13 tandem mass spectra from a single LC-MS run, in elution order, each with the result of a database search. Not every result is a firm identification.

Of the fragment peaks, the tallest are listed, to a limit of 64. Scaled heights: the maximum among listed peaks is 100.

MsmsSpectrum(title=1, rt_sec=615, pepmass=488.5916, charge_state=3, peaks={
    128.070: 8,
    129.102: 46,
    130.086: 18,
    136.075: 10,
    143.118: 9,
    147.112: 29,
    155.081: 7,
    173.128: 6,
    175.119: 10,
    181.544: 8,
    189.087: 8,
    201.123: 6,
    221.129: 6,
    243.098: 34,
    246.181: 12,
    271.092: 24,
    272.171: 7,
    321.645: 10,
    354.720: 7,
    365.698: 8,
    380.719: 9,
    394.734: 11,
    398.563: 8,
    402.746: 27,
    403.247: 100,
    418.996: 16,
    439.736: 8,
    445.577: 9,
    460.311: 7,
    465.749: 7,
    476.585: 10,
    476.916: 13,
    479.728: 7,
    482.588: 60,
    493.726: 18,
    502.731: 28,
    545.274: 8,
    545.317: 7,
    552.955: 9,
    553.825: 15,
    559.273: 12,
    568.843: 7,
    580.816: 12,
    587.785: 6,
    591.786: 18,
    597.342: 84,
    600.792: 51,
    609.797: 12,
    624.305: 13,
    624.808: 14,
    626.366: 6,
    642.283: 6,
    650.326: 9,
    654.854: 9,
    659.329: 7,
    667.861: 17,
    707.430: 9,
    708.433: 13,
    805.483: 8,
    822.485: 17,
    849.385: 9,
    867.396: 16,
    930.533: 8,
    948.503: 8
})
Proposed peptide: (+26.02)-EDSQRPGAHLTVK
Posterior probability: 0.80
Labelled peaks: a1 = 128.070, y1-H2O = 129.102, y1-NH3 = 130.086, y1 = 147.112, int PG = 155.081, int TV-CO = 173.128, int TV = 201.123, a2 = 243.098, y2 = 246.181, b2 = 271.092, b5++ = 321.645, y11+++ = 398.563, y4 = 460.311, prec-H2O+++ = 482.588, b9-H2O++ = 493.726, b9++ = 502.731, y10-NH3++ = 545.317, y10++ = 553.825, b10++ = 559.273, y11++ = 597.342, b11-H2O++ = 600.792, b11++ = 609.797, b5 = 642.283, b12-H2O++ = 650.326, y12++ = 654.854, b12++ = 659.329, y8 = 822.485, b8-H2O = 849.385, b8 = 867.396

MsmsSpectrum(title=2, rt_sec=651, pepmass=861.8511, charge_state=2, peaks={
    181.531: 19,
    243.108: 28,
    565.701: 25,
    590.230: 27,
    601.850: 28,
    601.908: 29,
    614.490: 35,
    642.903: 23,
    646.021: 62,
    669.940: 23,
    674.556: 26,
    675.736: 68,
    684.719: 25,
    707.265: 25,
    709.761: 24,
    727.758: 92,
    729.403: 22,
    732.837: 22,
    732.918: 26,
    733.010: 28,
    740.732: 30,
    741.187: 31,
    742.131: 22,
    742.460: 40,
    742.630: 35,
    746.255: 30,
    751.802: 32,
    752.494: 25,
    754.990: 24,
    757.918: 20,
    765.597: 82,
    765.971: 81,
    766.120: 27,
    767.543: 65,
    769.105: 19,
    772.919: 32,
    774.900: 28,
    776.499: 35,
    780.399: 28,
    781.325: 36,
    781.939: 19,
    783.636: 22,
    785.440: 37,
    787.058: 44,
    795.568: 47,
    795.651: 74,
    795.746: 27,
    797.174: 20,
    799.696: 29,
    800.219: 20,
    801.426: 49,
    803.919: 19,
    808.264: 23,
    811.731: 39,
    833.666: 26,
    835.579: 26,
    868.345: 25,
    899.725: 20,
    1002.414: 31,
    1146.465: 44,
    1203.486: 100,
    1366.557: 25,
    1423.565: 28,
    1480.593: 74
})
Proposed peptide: NQGGYGGSSS(+27.99)SSSYGSGR
Posterior probability: 0.05
Other contenders: NQGGYGGSS(+27.99)SSSSYGSGR (0.05); NQGGYGGSSSSSS(+27.99)YGSGR (0.05); NQGGYGGSSSS(+27.99)SSYGSGR (0.05)
Labelled peaks for the leading candidate: b2 = 243.108, y10 = 1002.414, y12 = 1146.465, y13 = 1203.486, y14 = 1366.557, y15 = 1423.565, y16 = 1480.593

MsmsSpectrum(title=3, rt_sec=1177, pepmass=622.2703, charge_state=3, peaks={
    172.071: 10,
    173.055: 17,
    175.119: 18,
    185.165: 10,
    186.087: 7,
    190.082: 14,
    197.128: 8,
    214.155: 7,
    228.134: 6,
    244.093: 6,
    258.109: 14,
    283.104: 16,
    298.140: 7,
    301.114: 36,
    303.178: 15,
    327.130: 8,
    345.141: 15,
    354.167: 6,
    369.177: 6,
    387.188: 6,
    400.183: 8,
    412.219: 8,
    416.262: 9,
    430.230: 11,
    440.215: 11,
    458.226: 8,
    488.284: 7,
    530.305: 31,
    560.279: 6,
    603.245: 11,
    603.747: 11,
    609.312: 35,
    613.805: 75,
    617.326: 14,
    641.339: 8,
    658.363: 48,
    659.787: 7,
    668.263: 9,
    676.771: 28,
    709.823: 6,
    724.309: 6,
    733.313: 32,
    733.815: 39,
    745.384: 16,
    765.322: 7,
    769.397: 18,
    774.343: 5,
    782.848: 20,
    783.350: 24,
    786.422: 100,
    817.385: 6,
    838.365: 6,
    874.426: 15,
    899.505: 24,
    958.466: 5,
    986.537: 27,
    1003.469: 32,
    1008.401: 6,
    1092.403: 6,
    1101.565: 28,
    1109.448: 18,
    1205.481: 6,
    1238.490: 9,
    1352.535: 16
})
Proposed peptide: DGQVINETS(+27.99)QHHDDLE
Posterior probability: 0.85
Labelled peaks: b2 = 173.055, b3-H2O = 283.104, b3 = 301.114, int NET-H2O = 327.130, int NET = 345.141, b4 = 400.183, int INET = 458.226, y11-NH3++ = 668.263, y11++ = 676.771, y12-H2O++ = 724.309, y12++ = 733.313, y12++ isotope = 733.815, y6 = 765.322, y13++ = 782.848, y13++ isotope = 783.350, y14-NH3++ = 838.365, y8 = 1008.401, y9 = 1109.448, y10 = 1238.490, y11 = 1352.535

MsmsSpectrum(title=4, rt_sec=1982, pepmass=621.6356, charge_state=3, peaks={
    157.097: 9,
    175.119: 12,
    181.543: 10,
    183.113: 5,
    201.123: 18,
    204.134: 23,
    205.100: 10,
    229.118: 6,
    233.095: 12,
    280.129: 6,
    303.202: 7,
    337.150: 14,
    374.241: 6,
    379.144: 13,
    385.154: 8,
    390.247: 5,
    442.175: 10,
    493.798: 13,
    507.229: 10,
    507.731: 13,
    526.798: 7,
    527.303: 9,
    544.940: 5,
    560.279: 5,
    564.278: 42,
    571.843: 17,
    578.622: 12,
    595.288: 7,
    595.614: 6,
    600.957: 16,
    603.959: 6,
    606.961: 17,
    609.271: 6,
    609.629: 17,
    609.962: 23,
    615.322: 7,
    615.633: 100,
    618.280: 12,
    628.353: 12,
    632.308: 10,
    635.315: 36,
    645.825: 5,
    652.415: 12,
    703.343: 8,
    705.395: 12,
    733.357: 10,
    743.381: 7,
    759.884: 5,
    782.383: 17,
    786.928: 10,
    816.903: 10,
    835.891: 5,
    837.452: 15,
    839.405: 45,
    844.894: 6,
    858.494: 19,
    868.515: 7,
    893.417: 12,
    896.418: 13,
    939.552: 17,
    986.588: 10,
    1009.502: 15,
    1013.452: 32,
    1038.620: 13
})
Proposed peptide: ETNLDSLPLVDTHSKR with a calcium ion in place of two protons (+37.947 Da); the site is not settled
Posterior probability: 0.75
Labelled peaks: y1 = 175.119, y3 = 390.247, y9++ = 526.798, y4 = 527.303, y14+++ = 544.940, y15+++ = 578.622, prec-H2O+++ = 615.633, y5 = 628.353, y12++ = 703.343, y6 = 743.381, y13++ = 759.884, y14++ = 816.903, b15-H2O++ = 835.891, b15++ = 844.894

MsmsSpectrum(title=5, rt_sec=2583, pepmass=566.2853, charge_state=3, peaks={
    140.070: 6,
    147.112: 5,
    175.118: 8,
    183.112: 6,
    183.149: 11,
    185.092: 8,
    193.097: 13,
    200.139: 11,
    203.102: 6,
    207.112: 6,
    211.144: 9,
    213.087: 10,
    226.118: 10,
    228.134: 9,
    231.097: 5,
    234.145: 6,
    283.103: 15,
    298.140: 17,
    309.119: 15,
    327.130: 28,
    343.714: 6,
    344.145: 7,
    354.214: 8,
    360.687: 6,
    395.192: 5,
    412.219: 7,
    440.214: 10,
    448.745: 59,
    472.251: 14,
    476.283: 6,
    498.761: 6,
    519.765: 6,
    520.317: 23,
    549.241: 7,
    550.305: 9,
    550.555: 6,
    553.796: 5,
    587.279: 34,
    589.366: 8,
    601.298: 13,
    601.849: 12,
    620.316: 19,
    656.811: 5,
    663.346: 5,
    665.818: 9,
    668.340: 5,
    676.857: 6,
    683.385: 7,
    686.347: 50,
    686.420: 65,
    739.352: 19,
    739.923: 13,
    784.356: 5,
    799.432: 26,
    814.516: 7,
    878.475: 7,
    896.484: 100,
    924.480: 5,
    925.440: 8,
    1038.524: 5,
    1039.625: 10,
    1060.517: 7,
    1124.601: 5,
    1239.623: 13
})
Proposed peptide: ETNLDS(+27.99)LPLVDTHSK
Posterior probability: 0.85
Labelled peaks: y1 = 147.112, int LP-CO = 183.149, int NL-CO = 200.139, a2 = 203.102, int LP = 211.144, b2-H2O = 213.087, int NL = 228.134, b2 = 231.097, y2 = 234.145, b3-H2O = 327.130, int LDS(+27.99) = 344.145, b4-H2O = 440.214, y8++ = 448.745, y4 = 472.251, y10-H2O++ = 553.796, y5 = 587.279, y11++ = 620.316, int PLVDTH = 663.346, y6-H2O = 668.340, y12++ = 676.857, y6 = 686.347, y7 = 799.432, y8-H2O = 878.475, y8 = 896.484, y10 = 1124.601, y11 = 1239.623

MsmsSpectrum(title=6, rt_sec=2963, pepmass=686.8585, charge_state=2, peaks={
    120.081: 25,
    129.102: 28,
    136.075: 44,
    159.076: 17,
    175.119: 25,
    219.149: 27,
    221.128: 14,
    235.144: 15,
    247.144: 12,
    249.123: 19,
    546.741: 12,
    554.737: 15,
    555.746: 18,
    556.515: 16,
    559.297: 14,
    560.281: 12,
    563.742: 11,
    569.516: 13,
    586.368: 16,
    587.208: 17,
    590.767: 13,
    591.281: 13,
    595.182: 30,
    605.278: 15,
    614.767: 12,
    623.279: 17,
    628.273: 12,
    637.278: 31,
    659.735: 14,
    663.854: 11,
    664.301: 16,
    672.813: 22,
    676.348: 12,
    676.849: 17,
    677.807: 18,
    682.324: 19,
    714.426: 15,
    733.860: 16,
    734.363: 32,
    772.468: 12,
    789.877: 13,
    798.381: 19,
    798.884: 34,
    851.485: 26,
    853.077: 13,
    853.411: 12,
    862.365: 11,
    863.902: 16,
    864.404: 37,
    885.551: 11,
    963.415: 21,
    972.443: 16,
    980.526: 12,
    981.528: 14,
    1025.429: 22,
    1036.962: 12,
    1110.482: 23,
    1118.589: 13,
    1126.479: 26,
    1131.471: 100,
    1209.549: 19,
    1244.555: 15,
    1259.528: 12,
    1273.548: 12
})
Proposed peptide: NDEELNK(+72.02)LLGR
Posterior probability: 0.35
Labelled peaks: y1 = 175.119, b10-NH3++ = 591.281, y6 = 772.468, y7 = 885.551

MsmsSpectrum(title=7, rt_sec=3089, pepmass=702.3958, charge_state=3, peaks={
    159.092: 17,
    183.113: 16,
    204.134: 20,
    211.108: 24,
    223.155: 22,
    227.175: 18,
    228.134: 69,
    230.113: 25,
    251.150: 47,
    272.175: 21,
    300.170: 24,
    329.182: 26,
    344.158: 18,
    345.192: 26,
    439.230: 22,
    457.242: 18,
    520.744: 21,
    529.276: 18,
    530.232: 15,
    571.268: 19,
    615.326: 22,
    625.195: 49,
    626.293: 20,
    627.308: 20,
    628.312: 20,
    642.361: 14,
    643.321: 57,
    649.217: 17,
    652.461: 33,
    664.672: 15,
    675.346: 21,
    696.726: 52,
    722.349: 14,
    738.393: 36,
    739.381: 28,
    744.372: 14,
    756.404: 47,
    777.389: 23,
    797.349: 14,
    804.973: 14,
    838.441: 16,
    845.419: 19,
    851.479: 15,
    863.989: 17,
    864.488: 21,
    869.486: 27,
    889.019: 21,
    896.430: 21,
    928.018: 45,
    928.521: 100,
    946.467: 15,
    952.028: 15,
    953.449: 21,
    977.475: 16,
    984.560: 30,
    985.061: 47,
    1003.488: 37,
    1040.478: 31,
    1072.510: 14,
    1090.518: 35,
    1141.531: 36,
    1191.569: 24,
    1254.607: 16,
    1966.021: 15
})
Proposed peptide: HLQLAIRN(+0.98)DEELNKLLGK
Posterior probability: 0.30
Other contenders: HLQLAIRNDEELN(+0.98)KLLGK (0.25)
Labelled peaks for the leading candidate: y2 = 204.134, a2 = 223.155, b2 = 251.150, prec-NH3+++ = 696.726, b14++ = 838.441, y15++ = 863.989, y15++ isotope = 864.488, y16++ = 928.018, y16++ isotope = 928.521, y17++ = 984.560, y17++ isotope = 985.061

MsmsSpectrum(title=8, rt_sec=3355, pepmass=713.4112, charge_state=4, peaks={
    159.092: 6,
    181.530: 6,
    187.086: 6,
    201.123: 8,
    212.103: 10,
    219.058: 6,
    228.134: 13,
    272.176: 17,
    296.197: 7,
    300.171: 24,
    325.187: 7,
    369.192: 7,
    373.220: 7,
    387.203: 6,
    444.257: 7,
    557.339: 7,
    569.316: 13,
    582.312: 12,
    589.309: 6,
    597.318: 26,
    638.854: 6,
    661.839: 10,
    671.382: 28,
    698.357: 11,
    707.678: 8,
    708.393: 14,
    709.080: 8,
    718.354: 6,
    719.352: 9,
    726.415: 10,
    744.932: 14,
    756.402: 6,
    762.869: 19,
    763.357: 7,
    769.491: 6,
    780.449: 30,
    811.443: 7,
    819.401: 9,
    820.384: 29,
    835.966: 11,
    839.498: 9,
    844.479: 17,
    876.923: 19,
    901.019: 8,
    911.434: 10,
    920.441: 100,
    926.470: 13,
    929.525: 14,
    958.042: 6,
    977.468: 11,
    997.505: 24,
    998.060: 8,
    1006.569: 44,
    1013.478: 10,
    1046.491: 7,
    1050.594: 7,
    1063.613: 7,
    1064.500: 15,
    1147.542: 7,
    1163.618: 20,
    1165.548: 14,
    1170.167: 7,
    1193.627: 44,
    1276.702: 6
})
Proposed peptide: VTIAQGGVLPNIQAVLLPKKTESHHK(+72.02)
Posterior probability: 0.15
Other contenders: VTIAQGGVLPNIQAVLLPKK(+72.02)TESHHK (0.10); VTIAQGGVLPNIQAVLLPK(+72.02)KTESHHK (0.10)
Labelled peaks for the leading candidate: b2 = 201.123, int PN = 212.103, int NI = 228.134, b3-H2O = 296.197, int LPN = 325.187, y9++ = 582.312, y10++ = 638.854, y17+++ = 671.382, y18+++ = 709.080, b8 = 726.415, y12++ = 744.932, y13++ = 780.449, y14-NH3++ = 835.966, b9 = 839.498, y14++ = 844.479, y15++ = 901.019, y16++ = 958.042, y17-NH3++ = 998.060, y17++ = 1006.569, b11 = 1050.594, y9 = 1163.618, y10 = 1276.702

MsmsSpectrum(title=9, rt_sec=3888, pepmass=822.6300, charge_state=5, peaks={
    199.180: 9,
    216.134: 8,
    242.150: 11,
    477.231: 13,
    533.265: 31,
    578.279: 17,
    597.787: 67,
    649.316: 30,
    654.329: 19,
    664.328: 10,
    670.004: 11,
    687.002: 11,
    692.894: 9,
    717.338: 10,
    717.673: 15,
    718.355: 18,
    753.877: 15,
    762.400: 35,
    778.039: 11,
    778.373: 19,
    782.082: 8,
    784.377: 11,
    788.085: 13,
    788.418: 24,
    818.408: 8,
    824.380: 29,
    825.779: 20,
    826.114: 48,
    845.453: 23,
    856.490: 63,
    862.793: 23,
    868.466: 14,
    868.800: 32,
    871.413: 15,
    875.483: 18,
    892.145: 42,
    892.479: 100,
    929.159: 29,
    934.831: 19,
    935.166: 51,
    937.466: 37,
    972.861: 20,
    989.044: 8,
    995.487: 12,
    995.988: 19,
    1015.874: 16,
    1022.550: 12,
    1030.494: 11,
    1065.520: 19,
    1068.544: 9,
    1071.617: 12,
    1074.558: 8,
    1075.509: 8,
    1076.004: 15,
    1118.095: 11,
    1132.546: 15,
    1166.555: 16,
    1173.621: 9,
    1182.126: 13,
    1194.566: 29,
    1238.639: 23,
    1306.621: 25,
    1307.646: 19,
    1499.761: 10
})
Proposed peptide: K(+58.01)LHEEEIQELQAQIQEQHVQIDVDVSKPDLTAALR
Posterior probability: 0.35
Labelled peaks: b8++ = 533.265, b9++ = 597.787, b10++ = 654.329, y13++ = 692.894, b11++ = 718.355, b12++ = 753.877, y21+++ = 788.085, y21+++ isotope = 788.418, b6 = 824.380, y22+++ = 825.779, y22+++ isotope = 826.114, y8 = 856.490, y23+++ = 868.466, y23+++ isotope = 868.800, y24+++ = 892.145, y24+++ isotope = 892.479, y25+++ = 934.831, y25+++ isotope = 935.166, b7 = 937.466, y18++ = 989.044, b8 = 1065.520, y10 = 1071.617, b9 = 1194.566, b10 = 1307.646

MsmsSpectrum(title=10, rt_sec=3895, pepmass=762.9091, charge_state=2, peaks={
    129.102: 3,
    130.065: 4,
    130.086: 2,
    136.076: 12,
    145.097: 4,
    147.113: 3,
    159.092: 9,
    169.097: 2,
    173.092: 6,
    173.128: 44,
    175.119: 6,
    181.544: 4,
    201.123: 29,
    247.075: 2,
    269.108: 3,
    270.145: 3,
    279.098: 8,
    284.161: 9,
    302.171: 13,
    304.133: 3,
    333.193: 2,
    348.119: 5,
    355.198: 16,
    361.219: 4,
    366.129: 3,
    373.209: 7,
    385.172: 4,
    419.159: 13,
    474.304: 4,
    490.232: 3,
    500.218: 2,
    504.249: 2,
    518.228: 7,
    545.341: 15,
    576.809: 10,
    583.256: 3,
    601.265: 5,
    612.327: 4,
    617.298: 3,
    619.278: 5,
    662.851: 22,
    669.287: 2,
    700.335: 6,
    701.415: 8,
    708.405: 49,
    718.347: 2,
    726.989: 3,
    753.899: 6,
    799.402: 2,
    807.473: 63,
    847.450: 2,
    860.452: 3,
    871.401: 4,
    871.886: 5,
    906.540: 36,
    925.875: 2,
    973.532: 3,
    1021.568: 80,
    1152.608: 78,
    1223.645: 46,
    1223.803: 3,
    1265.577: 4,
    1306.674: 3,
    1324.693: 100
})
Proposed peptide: TVTAMDVVYALK(+58.01)R
Posterior probability: 0.75
Labelled peaks: imm Y = 136.076, int TA-CO = 145.097, int TA = 173.092, a2 = 173.128, y1 = 175.119, b2 = 201.123, int MD = 247.075, b3-H2O = 284.161, b3 = 302.171, int TAM = 304.133, b4-H2O = 355.198, y2 = 361.219, b4 = 373.209, int TAMD = 419.159, y3 = 474.304, b5 = 504.249, y4 = 545.341, y9++ = 576.809, b6-H2O = 601.265, y10++ = 612.327, b6 = 619.278, y11++ = 662.851, b7-H2O = 700.335, y5 = 708.405, b7 = 718.347, prec-H2O++ = 753.899, b8-H2O = 799.402, y6 = 807.473, y7 = 906.540, y8 = 1021.568, y9 = 1152.608, y10 = 1223.645, y11-H2O = 1306.674, y11 = 1324.693

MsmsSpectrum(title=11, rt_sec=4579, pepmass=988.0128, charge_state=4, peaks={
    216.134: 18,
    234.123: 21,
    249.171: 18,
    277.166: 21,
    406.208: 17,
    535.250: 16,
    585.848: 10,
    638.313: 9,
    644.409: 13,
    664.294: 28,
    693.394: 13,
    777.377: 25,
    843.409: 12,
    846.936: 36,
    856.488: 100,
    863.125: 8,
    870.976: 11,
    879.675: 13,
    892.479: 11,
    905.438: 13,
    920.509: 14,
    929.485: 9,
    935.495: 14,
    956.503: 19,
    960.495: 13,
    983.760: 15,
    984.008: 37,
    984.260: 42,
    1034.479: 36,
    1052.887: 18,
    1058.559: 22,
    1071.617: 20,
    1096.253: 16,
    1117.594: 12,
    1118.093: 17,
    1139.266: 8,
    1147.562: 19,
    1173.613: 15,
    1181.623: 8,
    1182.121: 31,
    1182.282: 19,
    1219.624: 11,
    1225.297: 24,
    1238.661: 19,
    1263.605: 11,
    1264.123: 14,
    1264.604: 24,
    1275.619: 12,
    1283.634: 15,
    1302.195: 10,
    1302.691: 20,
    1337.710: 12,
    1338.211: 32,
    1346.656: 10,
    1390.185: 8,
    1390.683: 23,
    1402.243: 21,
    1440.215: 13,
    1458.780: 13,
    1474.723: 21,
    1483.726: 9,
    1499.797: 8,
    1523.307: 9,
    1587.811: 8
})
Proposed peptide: (+26.02)-LHEEEIQELQAQIQEQHVQIDVDVSKPDLTAALR
Posterior probability: 0.75
Labelled peaks: int SK = 216.134, a2 = 249.171, b2 = 277.166, b3 = 406.208, b4 = 535.250, y11++ = 585.848, b10++ = 638.313, y6 = 644.409, b5 = 664.294, b6 = 777.377, y8 = 856.488, y16++ = 870.976, b7 = 905.438, y17++ = 920.509, prec-NH3++++ = 983.760, prec-NH3++++ isotope = 984.008, prec-NH3++++ 2nd isotope = 984.260, b8 = 1034.479, y10 = 1071.617, y20++ = 1117.594, y20++ isotope = 1118.093, b9 = 1147.562, y21++ = 1181.623, b10 = 1275.619, y23++ = 1302.195, y23++ isotope = 1302.691, y24++ = 1337.710, y24++ isotope = 1338.211, b11 = 1346.656, b23++ = 1390.185, b23++ isotope = 1390.683, b12 = 1474.723, y14 = 1499.797, b13 = 1587.811

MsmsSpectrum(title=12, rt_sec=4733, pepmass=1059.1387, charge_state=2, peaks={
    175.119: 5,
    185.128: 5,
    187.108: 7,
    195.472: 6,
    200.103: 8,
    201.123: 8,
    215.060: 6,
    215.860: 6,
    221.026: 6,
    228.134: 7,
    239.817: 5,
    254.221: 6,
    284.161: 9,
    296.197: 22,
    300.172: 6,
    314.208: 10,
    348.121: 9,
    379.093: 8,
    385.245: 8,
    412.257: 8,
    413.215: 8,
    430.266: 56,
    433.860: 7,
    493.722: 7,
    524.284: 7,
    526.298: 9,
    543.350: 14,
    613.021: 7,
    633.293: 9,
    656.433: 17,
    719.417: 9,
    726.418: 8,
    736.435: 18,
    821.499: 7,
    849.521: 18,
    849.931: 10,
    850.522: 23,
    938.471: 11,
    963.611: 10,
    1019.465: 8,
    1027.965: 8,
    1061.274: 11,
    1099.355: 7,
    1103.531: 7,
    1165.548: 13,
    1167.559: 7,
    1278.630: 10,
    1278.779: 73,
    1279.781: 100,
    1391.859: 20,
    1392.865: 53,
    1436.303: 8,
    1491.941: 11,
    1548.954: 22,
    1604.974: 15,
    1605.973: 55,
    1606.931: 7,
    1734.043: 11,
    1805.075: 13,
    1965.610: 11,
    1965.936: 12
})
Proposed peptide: VTIAQGGVLPNIQAVLLPK(+58.01)K
Posterior probability: 0.35
Labelled peaks: b2 = 201.123, b3-H2O = 296.197, b3 = 314.208, b4 = 385.245, y3-H2O = 412.257, y3 = 430.266, int PNIQA = 524.284, y4 = 543.350, y5 = 656.433, b8 = 726.418, y11 = 1278.779, y11 isotope = 1279.781, y12 = 1391.859, y15 = 1604.974

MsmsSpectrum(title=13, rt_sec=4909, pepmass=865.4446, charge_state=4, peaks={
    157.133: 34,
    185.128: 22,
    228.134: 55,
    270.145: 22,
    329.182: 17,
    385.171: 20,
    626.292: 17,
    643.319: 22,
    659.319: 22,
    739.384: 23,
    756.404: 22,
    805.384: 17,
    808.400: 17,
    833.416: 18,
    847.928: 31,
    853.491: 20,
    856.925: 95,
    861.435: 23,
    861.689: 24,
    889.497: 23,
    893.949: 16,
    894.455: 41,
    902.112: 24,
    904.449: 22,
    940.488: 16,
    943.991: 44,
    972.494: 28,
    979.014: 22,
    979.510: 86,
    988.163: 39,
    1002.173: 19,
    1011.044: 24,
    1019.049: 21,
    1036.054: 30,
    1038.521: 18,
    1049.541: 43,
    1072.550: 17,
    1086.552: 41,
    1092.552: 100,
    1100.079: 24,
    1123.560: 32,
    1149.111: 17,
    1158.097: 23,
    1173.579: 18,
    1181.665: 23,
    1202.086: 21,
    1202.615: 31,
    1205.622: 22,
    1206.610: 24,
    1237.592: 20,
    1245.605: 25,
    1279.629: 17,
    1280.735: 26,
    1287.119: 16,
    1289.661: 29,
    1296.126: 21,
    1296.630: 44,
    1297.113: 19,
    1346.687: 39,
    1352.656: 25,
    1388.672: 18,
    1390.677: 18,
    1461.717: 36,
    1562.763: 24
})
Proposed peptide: AIEALKEFNEDGALAVLQ(+0.98)QFKDSDLSHVQNK
Posterior probability: 0.30
Other contenders: AIEALKEFNEDGALAVLQQ(+0.98)FKDSDLSHVQNK (0.30); AIEALKEFNEDGALAVLQQFKDSDLSHVQN(+0.98)K (0.10)
Labelled peaks for the leading candidate: a2 = 157.133, b2 = 185.128, b12++ = 659.319, y15++ = 894.455, y24+++ = 902.112, y8 = 940.488, y16++ = 943.991, y17++ = 979.510, y18++ = 1036.054, b20-NH3++ = 1086.552, y20++ = 1100.079, y24++ = 1352.656, b13 = 1388.672

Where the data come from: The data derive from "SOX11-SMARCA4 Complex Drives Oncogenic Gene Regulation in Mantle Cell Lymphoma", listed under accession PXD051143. The material is from Homo sapiens. Sample conditions: strain: JVM2; material: nuclear protein extract; genotype: BioID2 only (control); treatment: doxycycline 0.1 ug/mL and biotin 50 uM; time: 24 h; extract: streptavidin pull-down of biotinylated proteins. Digestion enzyme: trypsin. Measured on Orbitrap Fusion Lumos (HCD).